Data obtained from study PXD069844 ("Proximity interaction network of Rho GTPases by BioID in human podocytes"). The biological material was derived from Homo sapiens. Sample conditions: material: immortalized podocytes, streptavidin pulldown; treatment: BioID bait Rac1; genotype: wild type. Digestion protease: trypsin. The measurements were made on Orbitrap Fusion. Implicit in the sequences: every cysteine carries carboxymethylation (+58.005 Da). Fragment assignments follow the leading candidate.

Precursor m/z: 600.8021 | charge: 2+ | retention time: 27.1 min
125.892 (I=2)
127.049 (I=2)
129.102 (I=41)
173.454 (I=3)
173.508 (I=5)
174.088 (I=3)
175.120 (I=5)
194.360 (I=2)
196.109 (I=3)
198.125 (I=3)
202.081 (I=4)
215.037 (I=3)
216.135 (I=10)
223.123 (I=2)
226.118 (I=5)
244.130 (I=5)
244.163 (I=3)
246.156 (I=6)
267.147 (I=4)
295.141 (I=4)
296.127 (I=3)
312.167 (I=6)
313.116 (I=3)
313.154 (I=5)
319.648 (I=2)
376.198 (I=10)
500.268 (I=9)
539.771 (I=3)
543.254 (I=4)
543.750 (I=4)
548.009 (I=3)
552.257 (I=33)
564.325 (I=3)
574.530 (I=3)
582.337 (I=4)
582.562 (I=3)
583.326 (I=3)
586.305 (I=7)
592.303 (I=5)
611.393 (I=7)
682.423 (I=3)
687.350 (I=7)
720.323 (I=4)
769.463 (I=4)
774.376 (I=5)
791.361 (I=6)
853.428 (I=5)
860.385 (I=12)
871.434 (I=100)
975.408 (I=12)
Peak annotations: y1 +R = 175.120 | y3 +SN = 376.198 | y6 +PVD = 687.350 | y7 +S = 774.376 | y8 +P = 871.434 | y9++ +K = 500.268 | b2 +NS = 202.081 | y8-H2O = 853.428 | b3-H2O = 312.167 | b3-NH3 = 313.154 | a2 = 174.088 | precursor-NH3++ = 592.303 | SK-H2O internal = 198.125 | SK internal = 216.135
Hits:
1) NSKPSPVDSNR 0.99
PTMs: none
Elemental formula: C48H81N17O19
Explained intensity: 45%
Backbone bonds with an ion: 6 of 10
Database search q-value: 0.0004
Source protein: Partitioning defective 3 homolog (PARD3, Q8TEW0)
Protein's organism: Homo sapiens
Neutral mass: 1199.590 Da
Residues the ladder does not order: N1-S2, P6-D8, S9-N10